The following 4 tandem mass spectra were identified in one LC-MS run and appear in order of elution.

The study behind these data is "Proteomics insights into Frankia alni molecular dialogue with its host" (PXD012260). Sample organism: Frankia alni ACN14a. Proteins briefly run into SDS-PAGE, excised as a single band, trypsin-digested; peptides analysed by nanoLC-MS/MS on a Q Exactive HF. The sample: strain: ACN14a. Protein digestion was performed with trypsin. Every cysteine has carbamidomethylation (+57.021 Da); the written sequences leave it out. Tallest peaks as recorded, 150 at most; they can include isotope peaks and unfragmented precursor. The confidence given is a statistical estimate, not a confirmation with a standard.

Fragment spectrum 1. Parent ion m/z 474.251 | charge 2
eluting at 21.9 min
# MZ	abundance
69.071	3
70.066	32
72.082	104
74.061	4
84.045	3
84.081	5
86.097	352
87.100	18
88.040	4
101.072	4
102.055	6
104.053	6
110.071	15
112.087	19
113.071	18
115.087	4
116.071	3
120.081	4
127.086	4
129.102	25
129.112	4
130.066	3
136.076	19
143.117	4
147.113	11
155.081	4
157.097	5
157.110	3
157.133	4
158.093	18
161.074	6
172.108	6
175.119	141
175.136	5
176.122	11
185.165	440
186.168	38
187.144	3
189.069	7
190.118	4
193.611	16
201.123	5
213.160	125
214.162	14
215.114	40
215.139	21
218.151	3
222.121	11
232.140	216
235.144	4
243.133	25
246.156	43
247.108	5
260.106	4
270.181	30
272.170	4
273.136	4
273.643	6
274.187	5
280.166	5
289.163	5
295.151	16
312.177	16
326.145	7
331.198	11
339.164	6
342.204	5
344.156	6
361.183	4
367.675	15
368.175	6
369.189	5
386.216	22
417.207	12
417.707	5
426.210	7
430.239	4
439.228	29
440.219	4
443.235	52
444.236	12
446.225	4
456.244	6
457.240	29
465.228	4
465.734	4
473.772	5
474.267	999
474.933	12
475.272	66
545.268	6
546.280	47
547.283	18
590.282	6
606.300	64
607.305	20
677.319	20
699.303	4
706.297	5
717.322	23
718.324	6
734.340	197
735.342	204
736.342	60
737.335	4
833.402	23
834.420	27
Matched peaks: 175.119 (y1), 232.140 (y2), 289.163 (y3), 386.216 (y4), 193.611 (y4 2+), 443.235 (y5), 222.121 (y5 2+), 606.300 (y6), 735.342 (y7), 834.420 (y8), 213.160 (b2), 342.204 (b3), 157.110 (y1-H2O), 158.093 (y1-NH3), 215.114 (y2-NH3), 369.189 (y4-NH3), 426.210 (y5-NH3), 185.165 (a2), 465.734 (precursor-NH3 2+), 127.086 (int(GP-CO)), 155.081 (int(GP)), 70.066 (imm P), 72.082 (imm V), 84.045 (imm E-H2O), 86.097 (imm L/I), 102.055 (imm E), 112.087 (imm R-NH3), 129.112 (imm R), 136.076 (imm Y), 87.100 (imm L/I iso1), 176.122 (y1 iso1), 186.168 (a2 iso1), 214.162 (b2 iso1), 444.236 (y5 iso1), 607.305 (y6 iso1), 736.342 (y7 iso1)
Assignment: IVEYGPGGR
Conf.: 99%
Intensity explained: 52%
Cleavages seen: 8 of 8
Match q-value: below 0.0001
Stretches of unproven order: none

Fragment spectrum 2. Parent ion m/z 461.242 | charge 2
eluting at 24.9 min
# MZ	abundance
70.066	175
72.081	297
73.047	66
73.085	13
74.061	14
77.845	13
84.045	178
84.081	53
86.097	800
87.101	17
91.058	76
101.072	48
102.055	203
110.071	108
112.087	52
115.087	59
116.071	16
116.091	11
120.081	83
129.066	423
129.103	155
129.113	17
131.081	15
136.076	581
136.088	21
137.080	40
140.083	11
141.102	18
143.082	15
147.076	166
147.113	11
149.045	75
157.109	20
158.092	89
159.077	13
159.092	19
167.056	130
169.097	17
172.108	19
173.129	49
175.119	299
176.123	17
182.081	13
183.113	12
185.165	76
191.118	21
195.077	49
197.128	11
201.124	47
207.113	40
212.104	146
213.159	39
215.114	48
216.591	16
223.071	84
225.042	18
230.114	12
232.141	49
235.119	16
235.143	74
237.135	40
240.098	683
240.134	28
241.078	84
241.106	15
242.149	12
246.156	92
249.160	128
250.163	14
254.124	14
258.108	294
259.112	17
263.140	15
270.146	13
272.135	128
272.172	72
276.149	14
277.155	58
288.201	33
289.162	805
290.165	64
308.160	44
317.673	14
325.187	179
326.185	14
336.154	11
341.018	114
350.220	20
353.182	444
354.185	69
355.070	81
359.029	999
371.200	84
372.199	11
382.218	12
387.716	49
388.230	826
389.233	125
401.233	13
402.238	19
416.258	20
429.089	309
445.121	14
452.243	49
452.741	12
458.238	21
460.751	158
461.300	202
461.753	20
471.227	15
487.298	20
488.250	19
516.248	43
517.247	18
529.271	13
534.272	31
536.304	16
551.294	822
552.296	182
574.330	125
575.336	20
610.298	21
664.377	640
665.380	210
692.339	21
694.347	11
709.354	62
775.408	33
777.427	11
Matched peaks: 175.119 (y1), 232.141 (y2), 289.162 (y3), 388.230 (y4), 551.294 (y5), 276.149 (y5 2+), 664.377 (y6), 258.108 (b2), 157.109 (y1-H2O), 158.092 (y1-NH3), 215.114 (y2-NH3), 272.135 (y3-NH3), 371.200 (y4-NH3), 534.272 (y5-NH3), 775.408 (y7-NH3), 240.098 (b2-H2O), 353.182 (b3-H2O), 516.248 (b4-H2O), 102.055 (a1), 230.114 (a2), 235.143 (int(YV-CO)), 242.149 (int(QL)), 249.160 (int(LY-CO)), 263.140 (int(YV)), 277.155 (int(LY)), 72.081 (imm V), 84.045 (imm E-H2O), 86.097 (imm L/I), 101.072 (imm Q), 112.087 (imm R-NH3), 129.113 (imm R), 136.076 (imm Y), 73.085 (imm V iso1), 87.101 (imm L/I iso1), 137.080 (imm Y iso1), 176.123 (y1 iso1), 250.163 (int(LY-CO) iso1), 259.112 (b2 iso1), 290.165 (y3 iso1), 354.185 (b3-H2O iso1), 389.233 (y4 iso1), 517.247 (b4-H2O iso1), 552.296 (y5 iso1), 665.380 (y6 iso1)
Assignment: EQLYVGGR
Conf.: 99%
Intensity explained: 61%
Cleavages seen: 6 of 7
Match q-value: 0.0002
Stretches of unproven order: E1-Q2

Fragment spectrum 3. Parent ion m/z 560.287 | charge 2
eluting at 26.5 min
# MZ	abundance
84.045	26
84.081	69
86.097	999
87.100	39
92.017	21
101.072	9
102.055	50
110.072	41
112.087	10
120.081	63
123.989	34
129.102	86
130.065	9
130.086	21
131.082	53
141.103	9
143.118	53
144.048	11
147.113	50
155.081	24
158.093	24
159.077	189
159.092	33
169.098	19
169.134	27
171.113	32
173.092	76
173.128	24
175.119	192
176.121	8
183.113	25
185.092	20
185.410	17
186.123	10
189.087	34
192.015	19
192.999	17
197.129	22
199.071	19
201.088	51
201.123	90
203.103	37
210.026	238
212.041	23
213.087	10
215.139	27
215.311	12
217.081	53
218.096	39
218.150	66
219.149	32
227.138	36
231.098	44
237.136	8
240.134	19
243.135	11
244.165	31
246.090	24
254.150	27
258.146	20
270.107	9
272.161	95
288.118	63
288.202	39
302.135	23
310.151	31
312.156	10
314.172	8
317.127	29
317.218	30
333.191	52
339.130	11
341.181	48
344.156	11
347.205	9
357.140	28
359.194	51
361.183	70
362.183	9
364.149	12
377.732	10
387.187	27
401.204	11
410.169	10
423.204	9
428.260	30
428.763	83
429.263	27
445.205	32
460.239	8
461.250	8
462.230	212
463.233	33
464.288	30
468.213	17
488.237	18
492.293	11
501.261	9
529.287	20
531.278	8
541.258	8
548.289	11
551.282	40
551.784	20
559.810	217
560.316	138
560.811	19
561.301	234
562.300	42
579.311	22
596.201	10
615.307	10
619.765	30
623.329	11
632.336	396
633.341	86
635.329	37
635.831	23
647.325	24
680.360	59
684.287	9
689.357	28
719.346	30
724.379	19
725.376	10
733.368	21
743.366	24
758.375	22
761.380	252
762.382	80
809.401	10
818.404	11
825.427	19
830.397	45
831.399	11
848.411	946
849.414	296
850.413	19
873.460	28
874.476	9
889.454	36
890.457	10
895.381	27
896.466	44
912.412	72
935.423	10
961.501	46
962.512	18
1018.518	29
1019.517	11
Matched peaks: 175.119 (y1), 361.183 (y3), 462.230 (y4), 632.336 (y6), 761.380 (y7), 848.411 (y8), 961.501 (y9), 1018.518 (y10), 159.077 (b2), 272.161 (b3), 359.194 (b4), 488.237 (b5), 158.093 (y1-NH3), 344.156 (y3-NH3), 445.205 (y4-NH3), 615.307 (y6-NH3), 743.366 (y7-H2O), 830.397 (y8-H2O), 254.150 (b3-H2O), 341.181 (b4-H2O), 541.258 (b6-H2O), 131.082 (a2), 244.165 (a3), 460.239 (a5), 551.282 (precursor-H2O 2+), 143.118 (int(GI-CO)), 171.113 (int(GI)), 173.092 (int(EA-CO)), 173.128 (int(IS-CO)), 183.113 (int(IS-H2O)), 189.087 (int(SE-CO)), 199.071 (int(SE-H2O)), 201.088 (int(EA)), 201.123 (int(IS)), 217.081 (int(SE)), 240.134 (int(GIS-H2O)), 258.146 (int(GIS)), 270.107 (int(SEA-H2O)), 288.118 (int(SEA)), 387.187 (int(GISE)), 401.204 (int(ISEA)), 84.045 (imm E-H2O), 86.097 (imm L/I), 102.055 (imm E), 112.087 (imm R-NH3), 87.100 (imm L/I iso1), 176.121 (y1 iso1), 362.183 (y3 iso1), 463.233 (y4 iso1), 551.784 (precursor-H2O 2+ iso1), 633.341 (y6 iso1), 762.382 (y7 iso1), 831.399 (y8-H2O iso1), 849.414 (y8 iso1), 850.413 (y8 iso2), 962.512 (y9 iso1), 1019.517 (y10 iso1)
Assignment: TGISEAVTGER
Conf.: 99%
Intensity explained: 63%
Cleavages seen: 8 of 10
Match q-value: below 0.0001
Stretches of unproven order: A6-V7, G9-E10

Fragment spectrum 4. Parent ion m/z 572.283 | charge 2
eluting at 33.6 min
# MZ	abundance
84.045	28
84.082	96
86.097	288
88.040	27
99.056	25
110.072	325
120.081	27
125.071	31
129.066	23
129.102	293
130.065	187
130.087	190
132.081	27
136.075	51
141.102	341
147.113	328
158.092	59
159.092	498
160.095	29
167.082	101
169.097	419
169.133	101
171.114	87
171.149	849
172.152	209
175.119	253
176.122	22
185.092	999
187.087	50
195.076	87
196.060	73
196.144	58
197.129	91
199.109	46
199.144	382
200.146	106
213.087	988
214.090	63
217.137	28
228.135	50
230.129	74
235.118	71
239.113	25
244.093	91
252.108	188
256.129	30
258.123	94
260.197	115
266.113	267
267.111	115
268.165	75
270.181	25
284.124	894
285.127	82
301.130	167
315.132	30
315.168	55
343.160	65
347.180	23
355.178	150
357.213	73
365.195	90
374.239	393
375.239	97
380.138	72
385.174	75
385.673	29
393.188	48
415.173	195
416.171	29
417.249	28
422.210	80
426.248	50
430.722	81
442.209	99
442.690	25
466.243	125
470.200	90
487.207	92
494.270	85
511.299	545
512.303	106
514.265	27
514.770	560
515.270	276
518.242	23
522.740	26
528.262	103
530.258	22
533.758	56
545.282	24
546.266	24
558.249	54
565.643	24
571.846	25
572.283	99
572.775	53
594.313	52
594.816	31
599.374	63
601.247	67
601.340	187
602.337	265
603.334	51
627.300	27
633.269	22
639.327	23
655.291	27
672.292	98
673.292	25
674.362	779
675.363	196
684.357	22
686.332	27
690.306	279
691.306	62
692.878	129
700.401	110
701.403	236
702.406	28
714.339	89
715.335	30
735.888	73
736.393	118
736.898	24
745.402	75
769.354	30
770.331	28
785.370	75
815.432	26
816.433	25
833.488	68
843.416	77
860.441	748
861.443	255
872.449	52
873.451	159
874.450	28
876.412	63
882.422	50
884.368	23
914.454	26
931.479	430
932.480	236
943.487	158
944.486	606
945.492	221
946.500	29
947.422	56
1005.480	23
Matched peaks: 147.113 (y1), 260.197 (y2), 374.239 (y3), 511.299 (y4), 674.362 (y5), 860.441 (y6), 430.722 (y6 2+), 931.479 (y7), 466.243 (y7 2+), 514.770 (y8 2+), 213.087 (b2), 284.124 (b3), 470.200 (b4), 633.269 (b5), 770.331 (b6), 884.368 (b7), 442.690 (b7 2+), 129.102 (y1-H2O), 130.087 (y1-NH3), 357.213 (y3-NH3), 494.270 (y4-NH3), 843.416 (y6-NH3), 422.210 (y6-NH3 2+), 914.454 (y7-NH3), 195.076 (b2-H2O), 266.113 (b3-H2O), 88.040 (a1), 185.092 (a2), 256.129 (a3), 442.209 (a4), 572.283 (precursor 2+), 141.102 (int(PA-CO)), 169.097 (int(PA)), 228.135 (int(NL)), 230.129 (int(AW-CO)), 252.108 (int(HN)), 258.123 (int(AW)), 301.130 (int(YH)), 355.178 (int(PAW)), 365.195 (int(HNL)), 415.173 (int(YHN)), 487.207 (int(WYH)), 518.242 (int(PAWY)), 558.249 (int(AWYH)), 84.082 (imm K-NH3), 86.097 (imm L/I), 110.072 (imm H), 136.075 (imm Y), 159.092 (imm W), 160.095 (imm W iso1), 214.090 (b2 iso1), 285.127 (b3 iso1), 512.303 (y4 iso1), 515.270 (y8 2+ iso1), 675.363 (y5 iso1), 861.443 (y6 iso1), 932.480 (y7 iso1)
Assignment: DPAWYHNLK
Conf.: 99%
Intensity explained: 62%
Cleavages seen: 8 of 8
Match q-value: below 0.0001
Stretches of unproven order: none
Likely co-fragmented peptide: VVAGDVPESLR (2+, m/z 571.31): 175.119 (y1), 199.144 (b2), 270.181 (b3), 700.401 (y6), 872.449 (y8), 943.487 (y9)